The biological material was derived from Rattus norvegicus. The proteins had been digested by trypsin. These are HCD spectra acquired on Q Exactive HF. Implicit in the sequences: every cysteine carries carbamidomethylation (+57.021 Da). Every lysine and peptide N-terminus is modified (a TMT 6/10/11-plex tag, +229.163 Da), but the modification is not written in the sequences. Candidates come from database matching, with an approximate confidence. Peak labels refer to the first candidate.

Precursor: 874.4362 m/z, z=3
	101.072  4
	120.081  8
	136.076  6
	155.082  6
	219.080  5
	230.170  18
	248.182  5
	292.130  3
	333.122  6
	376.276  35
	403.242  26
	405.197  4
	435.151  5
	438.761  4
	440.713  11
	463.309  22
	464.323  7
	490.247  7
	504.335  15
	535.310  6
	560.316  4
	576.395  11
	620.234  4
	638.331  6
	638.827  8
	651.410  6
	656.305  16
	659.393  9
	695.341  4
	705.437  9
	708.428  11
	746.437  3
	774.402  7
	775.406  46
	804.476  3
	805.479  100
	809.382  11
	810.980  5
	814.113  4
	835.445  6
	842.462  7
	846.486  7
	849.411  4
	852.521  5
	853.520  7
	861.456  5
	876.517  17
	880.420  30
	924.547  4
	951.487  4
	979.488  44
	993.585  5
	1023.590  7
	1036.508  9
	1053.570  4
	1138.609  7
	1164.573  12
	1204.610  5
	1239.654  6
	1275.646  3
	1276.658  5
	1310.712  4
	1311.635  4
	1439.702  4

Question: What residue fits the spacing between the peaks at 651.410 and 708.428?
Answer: They sit 57.018 apart, and that matches glycine (G) (residue mass 57.021).

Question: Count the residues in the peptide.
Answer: 20 amino acid residues.

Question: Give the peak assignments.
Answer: 805.479 (y_5) | 979.488 (b_7) | 376.276 (y_1) | 880.420 (b_6) | 403.242 (y_5(2+)) | 230.170 (whole tag) | 876.517 (y_6) | 504.335 (y_2) | 1164.573 (b_9) | 708.428 (y_4) | 809.382 (b_5) | 1036.508 (b_8) | 120.081 (Imm-F) | 1023.590 (y_7) | 1138.609 (y_8) | 535.310 (b_3) | 1239.654 (y_9) | 651.410 (y_3) | 155.082 (internal-PG) | 136.076 (Imm-Y) | 333.122 (internal-GQM(+15.99)) | 219.080 (internal-M(+15.99)A) | 438.761 (y_6(2+)) | 695.341 (b_4) | 101.072 (Imm-Q) | 951.487 (a_7) | 1310.712 (y_10)

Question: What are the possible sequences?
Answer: YAACNAVGQM(+15.99)ATDFAPGFQK (99%)

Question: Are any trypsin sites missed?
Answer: None.

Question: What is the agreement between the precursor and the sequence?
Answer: Since the calculated m/z is 874.4346, the error works out to +1.8 ppm.